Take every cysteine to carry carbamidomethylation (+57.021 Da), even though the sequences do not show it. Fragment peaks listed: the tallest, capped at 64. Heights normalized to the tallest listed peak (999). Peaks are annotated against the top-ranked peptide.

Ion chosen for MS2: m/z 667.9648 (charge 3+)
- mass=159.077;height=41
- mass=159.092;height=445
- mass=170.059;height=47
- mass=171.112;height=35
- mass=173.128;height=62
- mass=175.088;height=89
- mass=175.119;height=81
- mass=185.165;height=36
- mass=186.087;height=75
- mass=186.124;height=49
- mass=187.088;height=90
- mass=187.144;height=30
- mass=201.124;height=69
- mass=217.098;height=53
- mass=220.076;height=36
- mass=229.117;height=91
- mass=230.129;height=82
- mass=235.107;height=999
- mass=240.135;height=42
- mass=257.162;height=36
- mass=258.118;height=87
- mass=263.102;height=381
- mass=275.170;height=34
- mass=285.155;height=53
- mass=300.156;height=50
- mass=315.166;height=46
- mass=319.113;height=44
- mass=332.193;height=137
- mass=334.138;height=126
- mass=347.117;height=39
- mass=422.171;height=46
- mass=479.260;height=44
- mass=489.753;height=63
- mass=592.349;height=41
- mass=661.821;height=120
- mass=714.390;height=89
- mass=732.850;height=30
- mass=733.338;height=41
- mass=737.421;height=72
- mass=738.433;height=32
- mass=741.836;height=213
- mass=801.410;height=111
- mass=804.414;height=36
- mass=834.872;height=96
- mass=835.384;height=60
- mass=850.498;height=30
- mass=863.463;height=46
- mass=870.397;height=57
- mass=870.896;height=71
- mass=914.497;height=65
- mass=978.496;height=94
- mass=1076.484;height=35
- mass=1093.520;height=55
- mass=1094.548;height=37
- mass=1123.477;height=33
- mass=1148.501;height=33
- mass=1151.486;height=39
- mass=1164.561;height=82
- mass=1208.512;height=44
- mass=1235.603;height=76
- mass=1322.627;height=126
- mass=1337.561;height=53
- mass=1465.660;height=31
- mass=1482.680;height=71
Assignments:
- y2 +QK, 275.170
- y3 +G, 332.193
- y4 +F, 479.260
- y4^2+, 240.135
- y5 +L, 592.349
- y7 +RD, 863.463
- y8 +D, 978.496
- y8^2+, 489.753
- y9 +D, 1093.520
- y10 +A, 1164.561
- y11 +A, 1235.603
- y12 +S, 1322.627
- y12^2+, 661.821
- y13 +C, 1482.680
- y13^2+, 741.836
- y14^2+ +W, 834.872
- y15^2+ +A, 870.397
- b2 +DF, 263.102
- b3 +A, 334.138
- y2-H2O, 257.162
- y3-NH3, 315.166
- y9-NH3, 1076.484
- y13-NH3, 1465.660
- a2, 235.107
- int(SA), 159.077
- int(GQ), 186.087
- int(DL-CO), 201.124
- int(DL), 229.117
- int(WC), 347.117
- W immonium, 159.092
- y15^2+ 13C, 870.896
Likeliest peptide: DFAWCSAADDRDLFGQK, very strong
Chemical formula: C87H124N24O29S
Explained intensity: 69%
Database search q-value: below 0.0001
From protein: phosphoenolpyruvate mutase (pepM, Q1LMD9)
Location: 439-455
Taxon: Cupriavidus metallidurans
Precursor neutral mass: 2000.873 Da
Order not fixed by the main ion series: D1-F2, R11-D12, Q16-K17

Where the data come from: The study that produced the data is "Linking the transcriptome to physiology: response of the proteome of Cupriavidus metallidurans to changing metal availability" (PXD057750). organism=Cupriavidus metallidurans CH34. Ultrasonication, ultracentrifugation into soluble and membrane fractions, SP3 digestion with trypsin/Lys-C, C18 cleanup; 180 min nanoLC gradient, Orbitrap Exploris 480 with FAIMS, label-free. Conditions of this sample: medium: Tris-buffered mineral salt medium with sodium gluconate. For digestion, trypsin was used. Mass spectrometer Orbitrap Exploris 480, fragmentation HCD.